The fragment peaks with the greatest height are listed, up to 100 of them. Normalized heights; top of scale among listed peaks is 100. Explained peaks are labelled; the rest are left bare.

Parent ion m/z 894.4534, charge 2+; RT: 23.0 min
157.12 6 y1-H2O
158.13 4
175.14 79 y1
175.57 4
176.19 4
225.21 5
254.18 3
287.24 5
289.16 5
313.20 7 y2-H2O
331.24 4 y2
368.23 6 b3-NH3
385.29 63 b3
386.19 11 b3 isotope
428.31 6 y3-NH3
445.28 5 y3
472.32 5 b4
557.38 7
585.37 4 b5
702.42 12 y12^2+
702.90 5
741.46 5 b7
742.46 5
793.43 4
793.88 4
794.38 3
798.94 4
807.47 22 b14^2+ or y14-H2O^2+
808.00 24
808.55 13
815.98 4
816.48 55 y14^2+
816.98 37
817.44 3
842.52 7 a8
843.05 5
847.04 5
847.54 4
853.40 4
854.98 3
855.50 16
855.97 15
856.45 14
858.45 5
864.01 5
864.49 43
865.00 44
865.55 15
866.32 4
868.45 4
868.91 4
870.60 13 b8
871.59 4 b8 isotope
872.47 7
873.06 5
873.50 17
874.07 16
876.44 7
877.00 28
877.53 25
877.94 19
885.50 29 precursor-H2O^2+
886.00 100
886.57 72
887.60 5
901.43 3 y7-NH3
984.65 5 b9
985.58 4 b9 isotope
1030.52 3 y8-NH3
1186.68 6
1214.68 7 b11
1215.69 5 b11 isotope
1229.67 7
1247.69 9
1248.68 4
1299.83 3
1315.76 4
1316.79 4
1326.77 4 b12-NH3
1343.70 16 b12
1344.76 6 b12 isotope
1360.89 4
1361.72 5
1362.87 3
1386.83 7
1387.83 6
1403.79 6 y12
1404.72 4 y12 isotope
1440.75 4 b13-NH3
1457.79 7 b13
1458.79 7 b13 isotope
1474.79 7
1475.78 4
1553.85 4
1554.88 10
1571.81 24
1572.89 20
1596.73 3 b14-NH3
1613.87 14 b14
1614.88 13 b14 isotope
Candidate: RLDSIGVENTEENRR (0.99)
Mods: none
Chemical formula: C71H122N26O28
Precursor error: +0.0 ppm
Matched intensity: 37%
Backbone bonds with an ion: 11 of 14
Protein: Fructose-bisphosphate aldolase 1, chloroplastic (ALDCHL, Q42690)
Location: 61-75
Precursor neutral mass: 1786.892 Da
Stretches of unproven order: L2-D3, G6-V7, T10-E11

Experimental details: The sample comes from Chlamydomonas reinhardtii. Affinity purification-mass spectrometry of Venus-3xFLAG-tagged chloroplast proteins in Chlamydomonas reinhardtii was used to map chloroplast protein-protein interactions. Each tagged bait line was purified twice from independently grown cultures, and co-purifying proteins were identified by LC-MS/MS. Conditions of this sample: material: cells; genotype: expressing Venus-3xFLAG-tagged chloroplast protein; treatment: anti-FLAG affinity purification; medium: TP medium, air bubbling, 150 umol photons m-2 s-1 light; extract: FLAG pull-down eluate, in-gel tryptic digest. Protease for the digest: trypsin. Instrument = Orbitrap Fusion Lumos. Fragments were measured at unit resolution, so match them within 0.5 m/z.